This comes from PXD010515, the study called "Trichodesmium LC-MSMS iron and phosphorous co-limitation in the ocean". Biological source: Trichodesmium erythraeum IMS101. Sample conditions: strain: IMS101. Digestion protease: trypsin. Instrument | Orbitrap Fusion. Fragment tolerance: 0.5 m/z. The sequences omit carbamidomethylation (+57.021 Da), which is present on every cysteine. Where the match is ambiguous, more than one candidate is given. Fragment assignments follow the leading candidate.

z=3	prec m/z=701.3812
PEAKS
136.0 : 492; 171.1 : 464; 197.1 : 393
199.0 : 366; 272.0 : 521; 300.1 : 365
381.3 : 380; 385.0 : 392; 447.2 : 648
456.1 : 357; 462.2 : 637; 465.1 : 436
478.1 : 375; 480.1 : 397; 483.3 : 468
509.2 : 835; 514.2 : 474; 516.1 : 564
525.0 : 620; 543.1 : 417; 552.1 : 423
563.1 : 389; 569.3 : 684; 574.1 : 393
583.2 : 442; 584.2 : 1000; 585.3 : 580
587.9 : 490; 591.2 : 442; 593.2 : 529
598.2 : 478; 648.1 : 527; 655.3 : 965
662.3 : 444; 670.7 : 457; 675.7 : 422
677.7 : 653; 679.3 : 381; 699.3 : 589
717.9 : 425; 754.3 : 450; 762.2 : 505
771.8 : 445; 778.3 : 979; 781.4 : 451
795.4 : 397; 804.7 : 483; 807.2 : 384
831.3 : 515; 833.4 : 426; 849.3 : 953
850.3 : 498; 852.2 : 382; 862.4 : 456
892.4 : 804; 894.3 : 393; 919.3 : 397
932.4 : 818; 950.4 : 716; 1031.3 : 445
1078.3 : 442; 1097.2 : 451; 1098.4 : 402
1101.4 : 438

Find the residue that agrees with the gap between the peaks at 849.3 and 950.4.
The residue matching the gap of 101.1 is threonine (T), residue mass 101.0.

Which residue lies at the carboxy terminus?
K = lysine.

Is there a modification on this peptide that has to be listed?
No, nothing to report.

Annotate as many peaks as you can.
y(3) at 447.2 | y(6) at 762.2 | y(7) at 849.3 | y(8) at 950.4 | b(5) at 509.2 | b(7) at 679.3 | b(10) at 892.4 | b(14)²⁺ at 670.7 | y(7) 13C at 850.3

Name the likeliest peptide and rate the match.
- GKLPIIGVGGIFTSEDAWNK - 99%

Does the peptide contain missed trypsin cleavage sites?
Yes, 1; the enzyme did not cut after K2.

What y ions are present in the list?
y3, y6, y7 and y8.

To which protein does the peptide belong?
Dihydroorotate dehydrogenase (quinone) (pyrD, Q113R9), residues 309 to 328.